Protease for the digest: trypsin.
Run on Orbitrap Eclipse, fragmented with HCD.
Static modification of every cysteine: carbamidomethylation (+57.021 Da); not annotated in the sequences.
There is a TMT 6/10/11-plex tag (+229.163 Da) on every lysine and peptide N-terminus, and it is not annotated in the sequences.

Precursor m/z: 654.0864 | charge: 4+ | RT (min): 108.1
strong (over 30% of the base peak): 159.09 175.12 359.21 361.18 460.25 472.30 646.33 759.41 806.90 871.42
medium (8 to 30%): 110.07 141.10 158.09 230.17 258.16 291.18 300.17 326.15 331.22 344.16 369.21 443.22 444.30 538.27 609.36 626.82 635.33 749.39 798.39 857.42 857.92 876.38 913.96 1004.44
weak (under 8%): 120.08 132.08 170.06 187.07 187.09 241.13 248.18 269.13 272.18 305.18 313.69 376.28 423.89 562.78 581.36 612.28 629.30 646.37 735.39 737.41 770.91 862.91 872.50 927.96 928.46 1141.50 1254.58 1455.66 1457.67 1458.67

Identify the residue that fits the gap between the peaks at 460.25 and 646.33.
They sit 186.08 apart, and that matches tryptophan (W) (residue mass 186.08).

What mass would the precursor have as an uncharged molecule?
2612.316 Da, the result of (m/z minus 1.00728) times 4.

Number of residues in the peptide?
19 residues.

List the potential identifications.
EIHQFNRDVEDEILWVGER (prob. 99%)

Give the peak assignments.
{"175.12": "y1+ +R", "361.18": "y3+ +GE", "460.25": "y4+ +V", "646.33": "y5+ +W", "759.41": "y6+ +L", "872.50": "y7+ +I", "359.21": "b1+ +E", "472.30": "b2+ +I", "609.36": "b3+ +H", "305.18": "b3++", "737.41": "b4+ +Q", "369.21": "b4++", "635.33": "b8++", "423.89": "b8+++", "749.39": "b10++ +VE", "806.90": "b11++ +D", "538.27": "b11+++", "871.42": "b12++ +E", "927.96": "b13++ +I", "158.09": "y1-NH3+", "344.16": "y3-NH3+", "443.22": "y4-NH3+", "629.30": "y5-NH3+", "626.82": "b8-NH3++", "798.39": "b11-NH3++", "862.91": "b12-NH3++", "331.22": "a1+", "444.30": "a2+", "581.36": "a3+", "187.07": "int GE", "272.18": "int LW-CO", "300.17": "int LW", "110.07": "imm. H", "120.08": "imm. F", "159.09": "imm. W", "230.17": "intact tag", "928.46": "b13++ M+1"}

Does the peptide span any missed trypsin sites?
The peptide has 1, after R7.

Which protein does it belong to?
Spectrin beta chain, non-erythrocytic 1 (Sptbn1, Q62261), residues 1486 to 1504.

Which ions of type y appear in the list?
y1, y3, y4, y5, y6 and y7.